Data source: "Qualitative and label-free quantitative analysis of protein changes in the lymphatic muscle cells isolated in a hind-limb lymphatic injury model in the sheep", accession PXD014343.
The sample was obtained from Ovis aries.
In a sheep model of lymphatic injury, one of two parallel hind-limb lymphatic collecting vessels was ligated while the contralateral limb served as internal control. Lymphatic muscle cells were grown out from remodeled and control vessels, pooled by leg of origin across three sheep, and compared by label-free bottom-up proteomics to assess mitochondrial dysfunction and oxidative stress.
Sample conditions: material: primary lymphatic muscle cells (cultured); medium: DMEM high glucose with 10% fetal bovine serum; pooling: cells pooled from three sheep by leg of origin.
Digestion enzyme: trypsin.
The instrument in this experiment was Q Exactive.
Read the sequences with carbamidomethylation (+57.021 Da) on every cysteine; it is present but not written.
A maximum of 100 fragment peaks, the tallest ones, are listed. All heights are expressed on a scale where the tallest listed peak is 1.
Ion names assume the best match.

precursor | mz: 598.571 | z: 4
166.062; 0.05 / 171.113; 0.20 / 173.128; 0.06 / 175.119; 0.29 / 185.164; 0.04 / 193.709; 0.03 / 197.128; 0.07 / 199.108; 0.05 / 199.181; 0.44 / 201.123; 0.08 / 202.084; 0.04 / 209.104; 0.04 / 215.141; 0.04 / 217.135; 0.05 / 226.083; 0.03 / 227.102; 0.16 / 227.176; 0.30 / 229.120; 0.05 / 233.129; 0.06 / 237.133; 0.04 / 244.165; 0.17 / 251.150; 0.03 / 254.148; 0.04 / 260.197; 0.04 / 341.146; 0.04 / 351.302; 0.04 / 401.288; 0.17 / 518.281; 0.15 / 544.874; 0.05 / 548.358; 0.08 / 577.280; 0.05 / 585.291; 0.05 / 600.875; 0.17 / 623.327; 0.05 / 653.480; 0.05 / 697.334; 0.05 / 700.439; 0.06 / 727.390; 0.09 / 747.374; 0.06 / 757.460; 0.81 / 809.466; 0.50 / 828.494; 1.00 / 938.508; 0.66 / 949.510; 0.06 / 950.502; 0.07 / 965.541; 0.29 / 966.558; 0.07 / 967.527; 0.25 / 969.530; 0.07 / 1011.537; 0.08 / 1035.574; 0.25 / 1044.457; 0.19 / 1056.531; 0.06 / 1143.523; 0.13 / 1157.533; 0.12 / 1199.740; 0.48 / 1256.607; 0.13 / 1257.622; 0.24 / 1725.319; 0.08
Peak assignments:
175.119 y1
401.288 y3
700.439 y6
757.460 y7
828.494 y8
171.113 b2
Peptide: AVLSAEQLRDDEVHAGLGELLR (strong, 90%)
Modified residues: none | Chemical formula: C102H171N31O35 | Backbone bonds with an ion: 6 of 21 | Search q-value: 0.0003 | Stretches of unproven order: A1-V2, L3-H14, L17-E19